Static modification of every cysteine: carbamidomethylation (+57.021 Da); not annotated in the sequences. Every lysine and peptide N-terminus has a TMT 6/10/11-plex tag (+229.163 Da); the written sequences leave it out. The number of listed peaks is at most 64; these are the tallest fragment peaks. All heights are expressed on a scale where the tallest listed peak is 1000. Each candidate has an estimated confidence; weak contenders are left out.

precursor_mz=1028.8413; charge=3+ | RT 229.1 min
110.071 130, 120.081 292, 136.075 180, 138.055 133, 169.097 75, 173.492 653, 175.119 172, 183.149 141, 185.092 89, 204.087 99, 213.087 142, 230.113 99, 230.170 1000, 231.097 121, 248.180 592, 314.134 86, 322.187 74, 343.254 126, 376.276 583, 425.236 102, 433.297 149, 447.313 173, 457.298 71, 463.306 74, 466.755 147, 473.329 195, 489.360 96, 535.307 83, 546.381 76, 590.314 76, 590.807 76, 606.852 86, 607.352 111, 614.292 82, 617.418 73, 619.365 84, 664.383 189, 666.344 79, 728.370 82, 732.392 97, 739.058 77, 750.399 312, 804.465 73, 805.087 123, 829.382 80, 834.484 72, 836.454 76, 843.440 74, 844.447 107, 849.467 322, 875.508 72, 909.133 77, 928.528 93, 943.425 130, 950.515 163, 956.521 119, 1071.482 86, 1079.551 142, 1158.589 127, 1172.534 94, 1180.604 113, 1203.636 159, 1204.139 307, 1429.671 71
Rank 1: ASFTNVTETQFTVSGLTQNSQYEFR
Confidence in the match: 99%
Other candidates: n/a
Chemical formula: C133[13C]4H207N34[15N]O46
Error: -0.6 ppm
Explained intensity: 35%
Measured neutral mass: 3083.502 Da
Order not fixed by the main ion series: A1-F3, T4-N5, Q10-V13, S14-L16, S20-Q21, Y22-E23
Ion assignments:
* 230.170 = whole tag
* 849.467 = b6
* 750.399 = b5
* 120.081 = F immonium
* 136.075 = Y immonium
* 175.119 = y1
* 950.515 = b7
* 1079.551 = b8
* 943.425 = y7
* 1180.604 = b9
* 732.392 = b5-18
* 1172.534 = y9
* 1071.482 = y8
* 535.307 = b3
* 614.292 = y4
* 829.382 = y6
* 322.187 = y2
* 1429.671 = y12

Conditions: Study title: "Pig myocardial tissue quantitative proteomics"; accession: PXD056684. Species sampled: Sus scrofa domesticus. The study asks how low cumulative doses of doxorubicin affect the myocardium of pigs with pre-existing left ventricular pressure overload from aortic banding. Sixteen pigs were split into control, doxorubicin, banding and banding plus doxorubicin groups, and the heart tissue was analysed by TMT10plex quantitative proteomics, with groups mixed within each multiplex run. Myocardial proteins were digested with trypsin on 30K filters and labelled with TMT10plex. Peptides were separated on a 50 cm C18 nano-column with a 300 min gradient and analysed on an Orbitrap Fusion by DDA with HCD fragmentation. The sample: strain: Large White; material: myocardial tissue. The digestion used trypsin. The spectra come from Orbitrap Fusion, and fragmentation was by HCD.